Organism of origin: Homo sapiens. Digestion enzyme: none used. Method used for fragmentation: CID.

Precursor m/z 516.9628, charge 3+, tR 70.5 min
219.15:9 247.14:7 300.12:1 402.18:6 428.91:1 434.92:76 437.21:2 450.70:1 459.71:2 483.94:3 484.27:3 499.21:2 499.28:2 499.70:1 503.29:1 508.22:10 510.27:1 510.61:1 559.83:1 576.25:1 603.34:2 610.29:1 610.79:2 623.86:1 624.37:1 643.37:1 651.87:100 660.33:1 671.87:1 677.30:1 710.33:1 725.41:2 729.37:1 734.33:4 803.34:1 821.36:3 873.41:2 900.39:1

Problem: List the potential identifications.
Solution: VFPSIVGRPRHQGV [99%]

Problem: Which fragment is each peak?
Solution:
m/z 219.15: a2
m/z 247.14: b2
m/z 434.92: y12+++
m/z 483.94: y13+++
m/z 484.27: y13+++ iso1
m/z 503.29: y9++
m/z 559.83: y10++
m/z 603.34: y11++
m/z 623.86: b11++
m/z 624.37: b11++ iso1
m/z 643.37: b6
m/z 651.87: y12++
m/z 725.41: y13++